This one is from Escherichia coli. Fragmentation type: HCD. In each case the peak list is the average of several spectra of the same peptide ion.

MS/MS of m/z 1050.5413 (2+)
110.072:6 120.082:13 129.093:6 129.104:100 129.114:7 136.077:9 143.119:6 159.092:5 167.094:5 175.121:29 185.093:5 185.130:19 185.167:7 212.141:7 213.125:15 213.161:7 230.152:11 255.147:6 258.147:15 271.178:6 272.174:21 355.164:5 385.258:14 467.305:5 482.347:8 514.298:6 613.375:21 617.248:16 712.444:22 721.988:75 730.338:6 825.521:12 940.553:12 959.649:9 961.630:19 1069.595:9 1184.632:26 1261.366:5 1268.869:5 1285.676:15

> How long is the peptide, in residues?
18 amino acid residues.

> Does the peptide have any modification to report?
Reportable modification: yes; carbamidomethylation on C3.

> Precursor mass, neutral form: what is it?
2099.068 Da, where the mass equals 2 times (m/z − 1.00728).

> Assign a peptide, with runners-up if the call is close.
1) LSC[Carbamidomethyl]QARVTDEDLVVEIPR (0.99)

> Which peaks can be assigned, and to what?
- imm(R), 129.114
- y1+, 175.121
- y2-NH3+, 255.147
- y2+, 272.174
- y3+, 385.258
- y4+, 514.298
- y5+, 613.375
- y6+, 712.444
- y7+, 825.521
- y8+, 940.553
- y9+, 1069.595
- y10+, 1184.632
- y11+, 1285.676

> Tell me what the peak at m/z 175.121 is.
m/z 175.121, ion y1+, the last residue (R), charge 1+.

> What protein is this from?
2Fe-2S ferredoxin (fdx, P0A9R4), residues 85 to 102.

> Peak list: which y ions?
y1, y2, y3, y4, y5, y6, y7, y8, y9, y10 and y11.